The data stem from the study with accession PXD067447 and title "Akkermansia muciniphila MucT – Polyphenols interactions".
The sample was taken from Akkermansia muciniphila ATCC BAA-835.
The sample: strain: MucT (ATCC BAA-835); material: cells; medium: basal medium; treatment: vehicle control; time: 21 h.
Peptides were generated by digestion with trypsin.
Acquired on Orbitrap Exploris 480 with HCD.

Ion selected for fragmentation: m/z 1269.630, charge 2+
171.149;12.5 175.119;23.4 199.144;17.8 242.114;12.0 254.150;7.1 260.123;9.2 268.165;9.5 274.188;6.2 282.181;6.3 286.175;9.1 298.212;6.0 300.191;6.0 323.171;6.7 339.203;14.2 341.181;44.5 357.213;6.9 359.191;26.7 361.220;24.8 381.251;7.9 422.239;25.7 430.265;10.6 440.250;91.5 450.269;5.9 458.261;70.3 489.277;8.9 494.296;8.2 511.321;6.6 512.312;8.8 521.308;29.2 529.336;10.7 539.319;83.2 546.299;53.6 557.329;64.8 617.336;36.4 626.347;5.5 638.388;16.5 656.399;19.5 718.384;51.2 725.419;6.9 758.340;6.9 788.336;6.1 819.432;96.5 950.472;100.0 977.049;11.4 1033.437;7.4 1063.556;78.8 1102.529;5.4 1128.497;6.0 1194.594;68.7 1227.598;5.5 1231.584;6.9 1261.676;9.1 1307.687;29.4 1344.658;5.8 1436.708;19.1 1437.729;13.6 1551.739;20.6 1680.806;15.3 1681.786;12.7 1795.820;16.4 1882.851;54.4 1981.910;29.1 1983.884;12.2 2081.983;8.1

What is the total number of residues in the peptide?
Peptide length = 24 residues.

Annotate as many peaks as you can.
y9 950.472
y8 819.432
b5-H2O 440.250
b6-H2O 539.319
y10 1063.556
b5 458.261
y11 1194.594
b6 557.329
y17 1882.851
y5 546.299
y7 718.384
y6 617.336
y12 1307.687
y18 1981.910
int(VSAT) 359.191
y3 361.220
y1 175.119
y14 1551.739
b7 656.399
b2 199.144
b7-H2O 638.388
y16 1795.820
y15 1680.806
b4-H2O 339.203
a2 171.149
int(SAT-H2O) 242.114
a6 529.336
a5 430.265
b3-H2O 268.165
int(SAT) 260.123
b3 286.175
y4 489.277
b8-H2O 725.419
b4 357.213
int(TVV-H2O) 282.181
y2 274.188
int(TVV) 300.191
b13 1344.658
b11 1102.529

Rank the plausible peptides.
1. VVSATVVSDEDELMLMTTAGQSVR (high, 99%)

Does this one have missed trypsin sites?
Zero missed sites.